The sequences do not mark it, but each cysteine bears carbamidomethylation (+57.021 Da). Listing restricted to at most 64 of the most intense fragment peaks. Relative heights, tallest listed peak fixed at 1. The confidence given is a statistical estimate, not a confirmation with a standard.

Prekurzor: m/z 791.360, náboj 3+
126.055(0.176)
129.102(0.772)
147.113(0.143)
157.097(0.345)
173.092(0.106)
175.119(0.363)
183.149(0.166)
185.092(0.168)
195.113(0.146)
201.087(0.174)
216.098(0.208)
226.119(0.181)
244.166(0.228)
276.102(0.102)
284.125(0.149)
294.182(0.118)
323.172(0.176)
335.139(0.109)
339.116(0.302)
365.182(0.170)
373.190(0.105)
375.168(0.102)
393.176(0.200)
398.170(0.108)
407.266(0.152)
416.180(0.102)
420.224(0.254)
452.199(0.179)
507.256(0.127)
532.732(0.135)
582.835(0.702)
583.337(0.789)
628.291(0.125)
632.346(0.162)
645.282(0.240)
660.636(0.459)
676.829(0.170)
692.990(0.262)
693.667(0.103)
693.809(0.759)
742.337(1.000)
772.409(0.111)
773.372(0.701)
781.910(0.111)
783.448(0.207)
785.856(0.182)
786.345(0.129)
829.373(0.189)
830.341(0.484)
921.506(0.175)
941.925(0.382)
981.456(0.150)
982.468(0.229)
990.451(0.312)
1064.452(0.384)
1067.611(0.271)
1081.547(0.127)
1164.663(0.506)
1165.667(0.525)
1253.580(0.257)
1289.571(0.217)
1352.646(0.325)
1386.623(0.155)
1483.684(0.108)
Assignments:
175.119  y1+ +R
830.341  y6+
1064.452  y8+ +PH
532.732  y8++
1289.571  y10+ +PQ
645.282  y10++
1386.623  y11+ +P
693.809  y11++
1483.684  y12+ +P
742.337  y12++
785.856  y13++ +S
829.373  y14++ +S
941.925  y16++ +PQ
990.451  y17++ +P
692.990  y18+++ +P
393.176  b4+
981.456  y17-H2O++
375.168  b4-H2O+
365.182  a4+
323.172  internal PPQ
420.224  internal PPPQ
507.256  internal PPPQS
Interpretation: (pyro)-QPSPPPQSSPPPQPHPCHTCR (0.99)
Monoisotopic mass: 2371.0586 Da
Intensity explained: 38%
From protein: Protein disulfide isomerase CRELD1 (CRELD1, Q96HD1)
Location: 30-50
Observed mass: 2371.058 Da
Order not shown by the fragments: Q1-S3, P6-Q7, P12-Q13, P14-H15, P16-C20

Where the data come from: The sample under study is from Homo sapiens. Fragmentation by HCD.